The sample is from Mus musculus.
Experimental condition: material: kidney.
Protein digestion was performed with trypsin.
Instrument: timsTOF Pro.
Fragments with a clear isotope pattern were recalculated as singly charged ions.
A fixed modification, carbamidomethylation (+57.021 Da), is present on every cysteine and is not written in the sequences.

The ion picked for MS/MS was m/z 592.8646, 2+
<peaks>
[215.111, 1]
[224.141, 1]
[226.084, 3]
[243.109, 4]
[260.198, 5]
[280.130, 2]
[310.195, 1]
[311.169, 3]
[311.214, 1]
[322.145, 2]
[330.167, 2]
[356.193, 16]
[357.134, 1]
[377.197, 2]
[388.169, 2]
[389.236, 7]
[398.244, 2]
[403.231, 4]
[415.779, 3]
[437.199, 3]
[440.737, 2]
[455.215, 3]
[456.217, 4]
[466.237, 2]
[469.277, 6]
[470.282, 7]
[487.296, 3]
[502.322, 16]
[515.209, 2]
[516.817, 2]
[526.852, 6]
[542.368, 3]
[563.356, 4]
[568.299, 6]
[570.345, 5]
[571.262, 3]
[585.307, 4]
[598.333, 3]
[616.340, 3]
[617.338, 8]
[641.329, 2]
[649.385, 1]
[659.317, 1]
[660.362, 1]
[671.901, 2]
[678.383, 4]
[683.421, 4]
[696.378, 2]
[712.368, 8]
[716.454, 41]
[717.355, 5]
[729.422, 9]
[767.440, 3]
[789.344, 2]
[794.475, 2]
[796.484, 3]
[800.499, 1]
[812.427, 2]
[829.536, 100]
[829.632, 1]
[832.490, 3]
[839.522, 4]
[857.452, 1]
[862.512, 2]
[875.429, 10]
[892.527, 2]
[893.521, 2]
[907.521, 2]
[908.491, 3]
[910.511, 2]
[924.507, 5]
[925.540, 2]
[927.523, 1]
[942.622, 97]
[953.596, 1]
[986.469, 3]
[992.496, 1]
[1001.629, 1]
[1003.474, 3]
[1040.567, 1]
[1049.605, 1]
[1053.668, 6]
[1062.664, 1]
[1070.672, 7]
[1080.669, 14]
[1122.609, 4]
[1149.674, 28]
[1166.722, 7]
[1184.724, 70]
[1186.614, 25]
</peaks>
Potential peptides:
* NQILK(+86.04)LEIK: 85%
* anything else: 15%
Modified residues: hydroxyisobutyrylation on K5 | Elemental formula: C54H97N13O16 | Calculated mass: 1183.7176 Da | Error: -2.5 ppm | Intensity explained: 59% | Termini: one end was not made by the enzyme | Residues the ladder does not order: I8-K9
Identified fragments: 215.111 is a_2, 226.084 is b_2-NH3, 243.109 is b_2, 260.198 is y_2, 356.193 is b_3, 389.236 is y_3, 469.277 is b_4, 502.322 is y_4, 683.421 is b_5, 716.454 is y_5, 796.484 is b_6, 829.536 is y_6, 907.521 is b_7-H2O, 925.540 is b_7, 942.622 is y_7, 1053.668 is y_8-NH3, 1070.672 is y_8, 1184.724 is precursor